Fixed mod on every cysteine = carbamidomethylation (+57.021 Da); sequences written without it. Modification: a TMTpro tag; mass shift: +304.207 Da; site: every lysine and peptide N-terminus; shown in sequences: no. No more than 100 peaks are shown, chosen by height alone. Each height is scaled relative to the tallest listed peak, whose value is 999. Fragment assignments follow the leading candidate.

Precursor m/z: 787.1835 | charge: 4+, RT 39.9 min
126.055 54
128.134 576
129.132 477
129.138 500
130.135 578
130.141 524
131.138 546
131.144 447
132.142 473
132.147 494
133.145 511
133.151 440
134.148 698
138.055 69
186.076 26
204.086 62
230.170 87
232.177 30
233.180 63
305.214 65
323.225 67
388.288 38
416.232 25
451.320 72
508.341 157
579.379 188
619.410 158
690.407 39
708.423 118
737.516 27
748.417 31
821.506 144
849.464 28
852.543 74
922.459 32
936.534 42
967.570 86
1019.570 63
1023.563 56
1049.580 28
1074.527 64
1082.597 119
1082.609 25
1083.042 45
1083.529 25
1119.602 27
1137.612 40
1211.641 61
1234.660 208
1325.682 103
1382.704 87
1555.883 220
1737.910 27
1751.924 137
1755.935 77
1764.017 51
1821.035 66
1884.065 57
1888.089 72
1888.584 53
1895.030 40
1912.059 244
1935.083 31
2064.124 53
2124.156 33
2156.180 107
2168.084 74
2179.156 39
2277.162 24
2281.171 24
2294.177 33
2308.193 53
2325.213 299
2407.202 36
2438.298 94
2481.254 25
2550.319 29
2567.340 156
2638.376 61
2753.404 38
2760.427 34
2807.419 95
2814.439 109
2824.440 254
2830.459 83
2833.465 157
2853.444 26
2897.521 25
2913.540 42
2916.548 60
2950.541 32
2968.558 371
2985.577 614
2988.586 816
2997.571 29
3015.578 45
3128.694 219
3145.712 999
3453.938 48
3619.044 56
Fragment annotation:
451.320 y1 +K
508.341 y2 +G
579.379 y3 +A
708.423 y4 +E
821.506 y5 +L
936.534 y6 +D
1023.563 y7 +S
1137.612 y8 +N
1234.660 y9 +P
1764.017 y11 +PK
1821.035 y12 +G
1935.083 y13 +N
2064.124 y14 +E
2179.156 y15 +D
2294.177 y16 +D
737.516 b1 +K
852.543 b2 +D
967.570 b3 +D
1082.597 b4 +D
1211.641 b5 +E
1325.682 b6 +N
1382.704 b7 +G
1912.059 b9 +PK
2325.213 b13
2438.298 b14 +L
2567.340 b15 +E
2638.376 b16 +A
690.407 y4-H2O
1119.602 y8-H2O
2277.162 y16-NH3
1895.030 b9-NH3
2308.193 b13-NH3
2550.319 b15-NH3
1884.065 a9
3145.712 p
305.214 cleaved tag
128.134 reporter ion
129.132 reporter ion
129.138 reporter ion
130.135 reporter ion
130.141 reporter ion
131.138 reporter ion
131.144 reporter ion
132.142 reporter ion
132.147 reporter ion
133.145 reporter ion
133.151 reporter ion
134.148 reporter ion
Putative peptide: KDDDENGPKPNSDLEAGK [near certain]
Matched intensity: 67%
Neutral mass: 3144.705 Da

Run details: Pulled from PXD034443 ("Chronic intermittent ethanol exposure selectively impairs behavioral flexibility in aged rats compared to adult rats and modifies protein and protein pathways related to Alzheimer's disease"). This sample is of Rattus norvegicus origin. Sample details: material: hippocampus; time: aged (70 weeks old at start); tmt mix: ethanol gavage and water gavage rats; fraction: 21. enzyme=trypsin. MS instrument: Q Exactive HF.